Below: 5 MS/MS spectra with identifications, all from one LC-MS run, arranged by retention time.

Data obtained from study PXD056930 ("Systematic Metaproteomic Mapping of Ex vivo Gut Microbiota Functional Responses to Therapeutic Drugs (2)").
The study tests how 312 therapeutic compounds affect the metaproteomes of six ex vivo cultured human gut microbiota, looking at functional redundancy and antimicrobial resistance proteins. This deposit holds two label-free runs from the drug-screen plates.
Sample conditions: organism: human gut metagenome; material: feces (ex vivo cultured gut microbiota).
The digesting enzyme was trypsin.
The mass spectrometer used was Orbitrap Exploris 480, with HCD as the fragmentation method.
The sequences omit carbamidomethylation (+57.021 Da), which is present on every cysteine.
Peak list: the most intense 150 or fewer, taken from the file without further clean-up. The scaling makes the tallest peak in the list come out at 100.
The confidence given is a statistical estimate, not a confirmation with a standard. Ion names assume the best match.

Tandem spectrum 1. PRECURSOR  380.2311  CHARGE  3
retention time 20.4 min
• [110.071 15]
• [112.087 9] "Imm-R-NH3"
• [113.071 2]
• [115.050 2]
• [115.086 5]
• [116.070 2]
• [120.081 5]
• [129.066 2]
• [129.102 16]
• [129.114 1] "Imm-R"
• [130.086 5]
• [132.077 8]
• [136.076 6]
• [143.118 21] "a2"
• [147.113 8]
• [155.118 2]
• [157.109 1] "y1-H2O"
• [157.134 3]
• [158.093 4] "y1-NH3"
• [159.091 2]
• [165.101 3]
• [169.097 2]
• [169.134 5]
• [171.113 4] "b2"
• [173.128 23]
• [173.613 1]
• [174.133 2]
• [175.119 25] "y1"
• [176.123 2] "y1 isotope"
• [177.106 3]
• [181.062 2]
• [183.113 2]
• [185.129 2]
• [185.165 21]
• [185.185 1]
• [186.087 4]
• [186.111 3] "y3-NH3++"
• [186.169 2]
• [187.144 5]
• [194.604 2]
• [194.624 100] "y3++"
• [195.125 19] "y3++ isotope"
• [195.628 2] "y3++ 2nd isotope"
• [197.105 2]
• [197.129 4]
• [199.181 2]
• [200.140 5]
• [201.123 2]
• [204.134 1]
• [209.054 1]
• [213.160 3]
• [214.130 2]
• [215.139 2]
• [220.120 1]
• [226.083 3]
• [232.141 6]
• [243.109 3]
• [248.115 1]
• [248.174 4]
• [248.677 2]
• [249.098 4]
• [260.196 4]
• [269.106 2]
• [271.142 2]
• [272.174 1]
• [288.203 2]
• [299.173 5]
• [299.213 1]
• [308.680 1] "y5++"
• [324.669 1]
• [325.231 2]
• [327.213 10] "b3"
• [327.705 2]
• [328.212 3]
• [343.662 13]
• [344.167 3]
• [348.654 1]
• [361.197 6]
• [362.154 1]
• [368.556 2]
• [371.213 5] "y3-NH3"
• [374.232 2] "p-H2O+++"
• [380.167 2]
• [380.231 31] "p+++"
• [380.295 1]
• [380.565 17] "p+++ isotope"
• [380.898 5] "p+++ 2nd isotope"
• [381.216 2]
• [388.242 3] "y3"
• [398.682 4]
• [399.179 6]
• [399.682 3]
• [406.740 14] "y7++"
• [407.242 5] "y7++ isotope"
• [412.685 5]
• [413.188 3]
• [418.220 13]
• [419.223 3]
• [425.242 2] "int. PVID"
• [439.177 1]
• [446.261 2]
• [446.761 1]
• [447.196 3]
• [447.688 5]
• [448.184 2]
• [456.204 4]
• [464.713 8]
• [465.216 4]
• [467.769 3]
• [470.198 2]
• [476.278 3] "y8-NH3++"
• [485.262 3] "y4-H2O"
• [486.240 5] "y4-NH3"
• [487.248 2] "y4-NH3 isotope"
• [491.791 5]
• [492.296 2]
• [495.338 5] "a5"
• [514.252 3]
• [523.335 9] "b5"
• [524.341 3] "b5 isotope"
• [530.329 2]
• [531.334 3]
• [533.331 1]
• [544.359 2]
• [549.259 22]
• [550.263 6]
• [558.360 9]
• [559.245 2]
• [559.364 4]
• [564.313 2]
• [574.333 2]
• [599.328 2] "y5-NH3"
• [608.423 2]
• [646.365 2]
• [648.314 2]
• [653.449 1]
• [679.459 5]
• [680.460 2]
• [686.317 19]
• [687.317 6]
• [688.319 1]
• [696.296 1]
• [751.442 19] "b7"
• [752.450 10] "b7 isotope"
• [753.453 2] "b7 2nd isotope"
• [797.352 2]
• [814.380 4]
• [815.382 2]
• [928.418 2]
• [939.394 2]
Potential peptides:
1. GIRPVIDGRR, 0.95
Monoisotopic mass: 1137.6731 Da

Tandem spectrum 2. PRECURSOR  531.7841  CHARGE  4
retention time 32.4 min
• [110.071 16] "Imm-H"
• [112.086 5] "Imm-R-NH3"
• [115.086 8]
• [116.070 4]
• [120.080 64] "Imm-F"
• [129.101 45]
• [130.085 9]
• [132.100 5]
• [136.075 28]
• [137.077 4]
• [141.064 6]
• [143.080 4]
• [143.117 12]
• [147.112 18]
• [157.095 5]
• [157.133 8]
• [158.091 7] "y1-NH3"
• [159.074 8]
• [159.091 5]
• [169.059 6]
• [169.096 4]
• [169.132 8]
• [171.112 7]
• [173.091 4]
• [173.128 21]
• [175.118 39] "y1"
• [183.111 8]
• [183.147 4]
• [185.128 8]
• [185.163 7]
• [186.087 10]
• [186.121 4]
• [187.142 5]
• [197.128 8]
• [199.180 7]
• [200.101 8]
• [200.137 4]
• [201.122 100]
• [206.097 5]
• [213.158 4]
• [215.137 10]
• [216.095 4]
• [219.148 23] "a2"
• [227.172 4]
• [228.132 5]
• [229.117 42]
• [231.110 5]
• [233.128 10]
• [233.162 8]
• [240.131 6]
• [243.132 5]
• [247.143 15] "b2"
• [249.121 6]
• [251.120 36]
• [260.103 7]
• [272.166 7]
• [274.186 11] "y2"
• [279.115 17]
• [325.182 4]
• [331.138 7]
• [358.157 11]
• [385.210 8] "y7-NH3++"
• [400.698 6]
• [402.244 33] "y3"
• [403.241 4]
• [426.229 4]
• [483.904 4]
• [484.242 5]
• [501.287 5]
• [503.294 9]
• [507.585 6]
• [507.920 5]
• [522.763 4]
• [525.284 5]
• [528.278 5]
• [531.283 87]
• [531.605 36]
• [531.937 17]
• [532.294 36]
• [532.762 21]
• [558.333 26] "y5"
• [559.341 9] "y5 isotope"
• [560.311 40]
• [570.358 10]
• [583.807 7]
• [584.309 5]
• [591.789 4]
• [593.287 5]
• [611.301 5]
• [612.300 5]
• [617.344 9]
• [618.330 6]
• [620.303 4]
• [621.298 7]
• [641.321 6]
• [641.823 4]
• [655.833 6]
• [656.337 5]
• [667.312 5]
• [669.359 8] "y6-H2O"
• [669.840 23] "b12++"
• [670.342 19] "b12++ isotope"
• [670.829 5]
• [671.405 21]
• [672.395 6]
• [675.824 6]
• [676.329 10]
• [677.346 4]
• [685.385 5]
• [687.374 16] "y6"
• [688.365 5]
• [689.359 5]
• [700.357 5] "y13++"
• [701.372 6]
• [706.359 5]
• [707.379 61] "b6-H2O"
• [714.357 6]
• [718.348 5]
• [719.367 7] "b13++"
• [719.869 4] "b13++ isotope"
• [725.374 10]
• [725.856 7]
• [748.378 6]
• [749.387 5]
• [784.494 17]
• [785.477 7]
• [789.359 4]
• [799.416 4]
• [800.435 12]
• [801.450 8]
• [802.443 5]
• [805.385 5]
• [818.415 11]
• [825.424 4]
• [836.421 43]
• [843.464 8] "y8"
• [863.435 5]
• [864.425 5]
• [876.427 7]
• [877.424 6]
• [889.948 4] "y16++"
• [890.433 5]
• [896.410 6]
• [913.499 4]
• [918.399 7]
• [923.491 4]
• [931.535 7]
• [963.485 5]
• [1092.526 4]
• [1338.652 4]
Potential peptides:
1. VFVEHIIRGDN[Deamidated]GVEGVQVR, 0.95
Monoisotopic mass: 2123.1124 Da

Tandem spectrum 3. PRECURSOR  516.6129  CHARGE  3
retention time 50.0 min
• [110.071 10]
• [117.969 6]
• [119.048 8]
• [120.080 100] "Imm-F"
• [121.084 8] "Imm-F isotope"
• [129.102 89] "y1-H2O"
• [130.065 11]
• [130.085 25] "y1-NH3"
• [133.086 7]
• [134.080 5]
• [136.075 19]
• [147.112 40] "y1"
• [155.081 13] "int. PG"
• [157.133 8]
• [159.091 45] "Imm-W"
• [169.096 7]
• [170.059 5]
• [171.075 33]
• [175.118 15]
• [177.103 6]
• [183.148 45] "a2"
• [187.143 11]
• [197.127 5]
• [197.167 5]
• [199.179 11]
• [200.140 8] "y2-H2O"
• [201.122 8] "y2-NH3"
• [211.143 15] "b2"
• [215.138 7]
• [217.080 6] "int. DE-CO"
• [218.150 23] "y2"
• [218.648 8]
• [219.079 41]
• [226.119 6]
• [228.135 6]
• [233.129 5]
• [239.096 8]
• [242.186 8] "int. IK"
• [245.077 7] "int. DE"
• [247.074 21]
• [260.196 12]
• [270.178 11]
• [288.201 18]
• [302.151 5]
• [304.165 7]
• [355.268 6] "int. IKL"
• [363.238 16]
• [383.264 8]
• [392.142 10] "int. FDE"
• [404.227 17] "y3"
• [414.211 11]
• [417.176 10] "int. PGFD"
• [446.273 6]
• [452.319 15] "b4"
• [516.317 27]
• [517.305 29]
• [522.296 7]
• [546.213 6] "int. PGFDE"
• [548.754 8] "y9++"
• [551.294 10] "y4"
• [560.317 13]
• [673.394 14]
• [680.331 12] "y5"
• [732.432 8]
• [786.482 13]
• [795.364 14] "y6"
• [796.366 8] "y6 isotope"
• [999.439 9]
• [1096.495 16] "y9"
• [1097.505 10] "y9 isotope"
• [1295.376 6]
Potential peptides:
1. PIKLPGFDEFWAK, 0.99
Monoisotopic mass: 1546.8184 Da

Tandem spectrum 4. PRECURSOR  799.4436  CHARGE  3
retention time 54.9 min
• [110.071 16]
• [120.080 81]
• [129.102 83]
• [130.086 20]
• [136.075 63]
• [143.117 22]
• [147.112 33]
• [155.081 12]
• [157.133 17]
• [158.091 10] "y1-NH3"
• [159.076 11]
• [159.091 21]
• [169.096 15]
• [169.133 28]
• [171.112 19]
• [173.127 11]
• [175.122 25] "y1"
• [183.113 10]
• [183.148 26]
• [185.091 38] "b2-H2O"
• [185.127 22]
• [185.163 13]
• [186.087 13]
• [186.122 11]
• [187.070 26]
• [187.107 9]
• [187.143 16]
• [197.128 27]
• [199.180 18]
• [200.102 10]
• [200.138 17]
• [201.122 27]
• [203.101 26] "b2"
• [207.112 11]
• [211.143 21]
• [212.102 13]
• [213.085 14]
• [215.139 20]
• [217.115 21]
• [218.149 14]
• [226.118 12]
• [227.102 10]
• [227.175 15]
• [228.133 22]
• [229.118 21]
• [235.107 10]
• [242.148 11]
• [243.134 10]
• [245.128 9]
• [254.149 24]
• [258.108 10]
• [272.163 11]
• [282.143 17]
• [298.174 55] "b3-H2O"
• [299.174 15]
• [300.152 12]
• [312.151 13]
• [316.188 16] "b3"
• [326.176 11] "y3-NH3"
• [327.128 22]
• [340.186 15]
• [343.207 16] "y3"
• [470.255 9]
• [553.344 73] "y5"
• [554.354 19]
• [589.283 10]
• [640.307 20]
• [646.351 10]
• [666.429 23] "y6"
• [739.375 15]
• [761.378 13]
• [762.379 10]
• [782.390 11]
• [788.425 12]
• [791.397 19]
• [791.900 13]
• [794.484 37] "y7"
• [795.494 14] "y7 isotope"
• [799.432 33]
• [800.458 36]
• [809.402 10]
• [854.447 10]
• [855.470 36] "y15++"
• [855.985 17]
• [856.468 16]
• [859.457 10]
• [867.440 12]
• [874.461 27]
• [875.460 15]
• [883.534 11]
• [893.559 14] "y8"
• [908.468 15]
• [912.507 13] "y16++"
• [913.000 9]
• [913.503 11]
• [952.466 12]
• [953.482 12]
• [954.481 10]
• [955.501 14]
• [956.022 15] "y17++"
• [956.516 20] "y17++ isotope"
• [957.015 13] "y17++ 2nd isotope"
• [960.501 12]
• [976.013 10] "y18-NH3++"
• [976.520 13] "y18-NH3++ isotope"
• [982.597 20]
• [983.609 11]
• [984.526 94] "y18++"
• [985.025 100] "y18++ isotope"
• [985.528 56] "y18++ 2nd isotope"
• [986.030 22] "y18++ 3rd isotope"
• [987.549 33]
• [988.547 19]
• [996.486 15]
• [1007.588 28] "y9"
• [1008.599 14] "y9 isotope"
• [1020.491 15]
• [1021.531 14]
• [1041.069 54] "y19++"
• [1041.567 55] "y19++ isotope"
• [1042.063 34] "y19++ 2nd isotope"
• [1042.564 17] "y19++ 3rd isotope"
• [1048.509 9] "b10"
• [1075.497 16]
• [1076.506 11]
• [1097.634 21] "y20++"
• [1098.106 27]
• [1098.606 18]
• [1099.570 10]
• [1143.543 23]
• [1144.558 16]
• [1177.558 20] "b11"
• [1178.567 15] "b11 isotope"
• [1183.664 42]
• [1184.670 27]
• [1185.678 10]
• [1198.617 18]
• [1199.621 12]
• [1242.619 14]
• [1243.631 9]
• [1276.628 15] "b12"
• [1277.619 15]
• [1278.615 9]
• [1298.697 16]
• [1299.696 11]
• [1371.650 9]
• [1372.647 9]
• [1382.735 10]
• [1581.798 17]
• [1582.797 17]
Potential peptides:
1. TTLLGSNPEIEVLNVQLPLPAR, carrying a sodium ion in place of a proton (+21.982 Da) at an undetermined site, 0.90

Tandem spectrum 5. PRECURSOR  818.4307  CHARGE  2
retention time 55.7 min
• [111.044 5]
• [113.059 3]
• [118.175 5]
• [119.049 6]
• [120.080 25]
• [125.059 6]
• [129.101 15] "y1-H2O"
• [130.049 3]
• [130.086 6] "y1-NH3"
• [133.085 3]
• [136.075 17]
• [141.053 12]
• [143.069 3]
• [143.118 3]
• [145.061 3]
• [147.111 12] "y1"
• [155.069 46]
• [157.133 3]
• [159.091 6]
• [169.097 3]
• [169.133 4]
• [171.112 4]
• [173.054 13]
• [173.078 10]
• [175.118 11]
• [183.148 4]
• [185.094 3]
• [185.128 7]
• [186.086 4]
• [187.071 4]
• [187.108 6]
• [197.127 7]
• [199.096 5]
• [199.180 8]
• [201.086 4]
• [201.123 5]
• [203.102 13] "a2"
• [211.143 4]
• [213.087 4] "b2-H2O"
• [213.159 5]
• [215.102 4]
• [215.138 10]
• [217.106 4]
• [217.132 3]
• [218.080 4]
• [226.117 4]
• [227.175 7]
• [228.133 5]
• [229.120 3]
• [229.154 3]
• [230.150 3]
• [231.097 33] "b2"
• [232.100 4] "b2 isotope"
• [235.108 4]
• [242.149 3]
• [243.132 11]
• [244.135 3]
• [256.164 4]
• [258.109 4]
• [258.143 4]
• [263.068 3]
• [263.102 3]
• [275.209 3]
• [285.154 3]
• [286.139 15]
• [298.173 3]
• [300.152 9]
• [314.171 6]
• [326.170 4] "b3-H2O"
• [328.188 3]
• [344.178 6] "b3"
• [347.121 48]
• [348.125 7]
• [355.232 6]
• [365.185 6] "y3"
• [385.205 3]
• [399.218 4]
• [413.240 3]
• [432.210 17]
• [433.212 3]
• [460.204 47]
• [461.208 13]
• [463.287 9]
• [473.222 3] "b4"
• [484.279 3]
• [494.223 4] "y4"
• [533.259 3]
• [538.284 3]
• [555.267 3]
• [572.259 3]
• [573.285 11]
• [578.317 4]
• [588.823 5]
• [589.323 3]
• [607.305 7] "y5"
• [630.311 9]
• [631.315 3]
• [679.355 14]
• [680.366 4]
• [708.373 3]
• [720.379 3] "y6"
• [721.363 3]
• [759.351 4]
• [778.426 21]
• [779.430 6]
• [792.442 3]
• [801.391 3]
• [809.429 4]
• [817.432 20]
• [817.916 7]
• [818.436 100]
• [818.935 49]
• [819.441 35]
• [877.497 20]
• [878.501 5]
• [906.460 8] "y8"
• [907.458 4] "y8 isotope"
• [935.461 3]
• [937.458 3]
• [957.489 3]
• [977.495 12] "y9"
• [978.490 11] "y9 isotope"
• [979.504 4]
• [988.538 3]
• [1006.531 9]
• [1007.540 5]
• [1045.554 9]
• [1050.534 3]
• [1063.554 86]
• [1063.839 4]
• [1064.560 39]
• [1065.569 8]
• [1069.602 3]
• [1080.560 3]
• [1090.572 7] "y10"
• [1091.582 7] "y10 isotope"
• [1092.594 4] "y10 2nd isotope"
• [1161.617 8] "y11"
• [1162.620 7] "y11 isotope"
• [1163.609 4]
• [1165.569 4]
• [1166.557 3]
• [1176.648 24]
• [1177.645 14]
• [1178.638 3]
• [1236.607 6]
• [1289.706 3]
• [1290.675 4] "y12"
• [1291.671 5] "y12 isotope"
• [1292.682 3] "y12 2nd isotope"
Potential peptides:
1. TELEALADAILESMK via the M+2 peak, 0.90
Monoisotopic mass: 1632.8280 Da